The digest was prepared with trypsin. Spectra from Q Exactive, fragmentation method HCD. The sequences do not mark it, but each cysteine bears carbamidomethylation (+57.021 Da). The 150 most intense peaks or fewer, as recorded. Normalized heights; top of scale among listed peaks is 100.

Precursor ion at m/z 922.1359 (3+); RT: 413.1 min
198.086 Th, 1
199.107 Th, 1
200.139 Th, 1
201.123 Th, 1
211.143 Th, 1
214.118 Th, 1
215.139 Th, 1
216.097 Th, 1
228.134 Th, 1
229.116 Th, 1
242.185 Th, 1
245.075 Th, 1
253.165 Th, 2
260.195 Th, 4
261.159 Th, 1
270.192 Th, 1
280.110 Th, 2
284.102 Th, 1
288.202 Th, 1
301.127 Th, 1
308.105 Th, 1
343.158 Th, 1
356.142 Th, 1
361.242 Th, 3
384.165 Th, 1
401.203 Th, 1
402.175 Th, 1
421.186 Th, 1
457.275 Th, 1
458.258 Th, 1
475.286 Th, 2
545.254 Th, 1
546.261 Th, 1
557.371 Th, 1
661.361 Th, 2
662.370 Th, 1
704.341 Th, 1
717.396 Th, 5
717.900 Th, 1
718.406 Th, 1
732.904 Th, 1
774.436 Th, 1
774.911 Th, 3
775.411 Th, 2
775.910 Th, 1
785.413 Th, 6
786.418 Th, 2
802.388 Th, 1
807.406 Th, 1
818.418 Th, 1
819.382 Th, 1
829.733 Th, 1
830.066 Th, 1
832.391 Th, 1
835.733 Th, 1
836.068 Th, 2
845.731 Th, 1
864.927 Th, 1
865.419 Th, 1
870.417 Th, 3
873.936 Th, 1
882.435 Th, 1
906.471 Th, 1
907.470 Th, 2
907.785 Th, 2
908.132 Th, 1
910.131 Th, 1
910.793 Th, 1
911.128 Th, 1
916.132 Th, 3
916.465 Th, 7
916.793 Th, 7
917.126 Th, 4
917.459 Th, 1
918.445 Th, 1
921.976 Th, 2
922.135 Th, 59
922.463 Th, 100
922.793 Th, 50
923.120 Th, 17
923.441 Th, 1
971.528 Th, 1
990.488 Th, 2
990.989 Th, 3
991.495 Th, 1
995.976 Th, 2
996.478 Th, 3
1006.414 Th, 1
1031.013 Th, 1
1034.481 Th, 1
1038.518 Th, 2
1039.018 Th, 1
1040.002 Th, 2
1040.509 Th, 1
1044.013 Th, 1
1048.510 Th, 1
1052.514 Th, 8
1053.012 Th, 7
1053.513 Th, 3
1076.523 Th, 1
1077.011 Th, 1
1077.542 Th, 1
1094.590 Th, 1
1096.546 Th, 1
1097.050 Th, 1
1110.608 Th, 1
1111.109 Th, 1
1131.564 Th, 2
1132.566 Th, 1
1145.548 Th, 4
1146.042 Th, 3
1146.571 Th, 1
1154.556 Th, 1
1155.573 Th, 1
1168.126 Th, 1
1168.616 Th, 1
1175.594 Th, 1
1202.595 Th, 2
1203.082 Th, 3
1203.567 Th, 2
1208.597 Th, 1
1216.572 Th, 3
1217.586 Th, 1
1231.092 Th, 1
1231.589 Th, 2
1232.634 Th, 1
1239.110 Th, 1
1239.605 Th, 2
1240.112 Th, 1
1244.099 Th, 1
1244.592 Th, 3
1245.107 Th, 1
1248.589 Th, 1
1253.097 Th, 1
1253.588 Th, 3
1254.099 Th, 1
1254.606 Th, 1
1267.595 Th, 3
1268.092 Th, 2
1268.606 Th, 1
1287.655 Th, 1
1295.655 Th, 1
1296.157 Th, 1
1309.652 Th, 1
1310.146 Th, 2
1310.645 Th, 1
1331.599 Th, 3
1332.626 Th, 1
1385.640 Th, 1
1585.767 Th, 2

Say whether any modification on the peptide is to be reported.
Modifications to report: none.

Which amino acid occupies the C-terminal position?
K = lysine.

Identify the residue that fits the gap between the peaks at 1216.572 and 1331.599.
The separation is 115.027, consistent with aspartate (D) at residue mass 115.027.

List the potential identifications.
LRETLGDNTTDDQLRDFIWNTLK
Match confidence: 99%
Runners-up: n/a

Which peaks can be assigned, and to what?
198.086 = internal NT-H2O, 215.139 = internal TL, 216.097 = internal NT, 242.185 = y2-H2O, 253.165 = b2-NH3, 260.195 = y2, 261.159 = internal FI, 270.192 = b2, 301.127 = internal WN, 361.242 = y3, 384.165 = internal WNT-H2O, 401.203 = internal ETLG, 402.175 = internal WNT, 457.275 = y4-H2O, 458.258 = y4-NH3, 475.286 = y4, 661.361 = y5, 662.370 = y5+i, 717.396 = y11^2, 717.900 = y11^2+i, 718.406 = y11^2+2i, 774.436 = y6, 774.911 = y12^2, 775.411 = y12^2+i, 775.910 = y12^2+2i, 785.413 = b7, 786.418 = b7+i, 864.927 = b15^2, 873.936 = y14-H2O^2, 882.435 = b8-NH3, 916.132 = parent-H2O^3, 916.465 = parent-NH3^3, 916.793 = parent-NH3^3+i, 917.126 = parent-NH3^3+2i, 917.459 = parent-NH3^3+3i, 922.135 = parent^3, 922.463 = parent^3+i, 922.793 = parent^3+2i, 923.120 = parent^3+3i, 990.488 = y16^2, 990.989 = y16^2+i, 991.495 = y16^2+2i, 995.976 = b17^2, 996.478 = b17^2+i, 1044.013 = b18-NH3^2, 1052.514 = b18^2, 1053.012 = b18^2+i, 1053.513 = b18^2+2i, 1076.523 = y18^2, 1145.548 = b19^2, 1146.042 = b19^2+i, 1216.572 = b11, 1239.110 = y21-H2O^2, 1239.605 = y21-NH3^2, 1240.112 = y21-NH3^2+i, 1244.099 = b21-H2O^2, 1244.592 = b21-NH3^2, 1253.097 = b21^2, 1253.588 = b21^2+i, 1254.099 = b21^2+2i, 1254.606 = b21^2+3i, 1309.652 = b22^2, 1331.599 = b12

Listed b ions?
b2, b7, b11, b12, b15, b17, b18, b19, b21 and b22.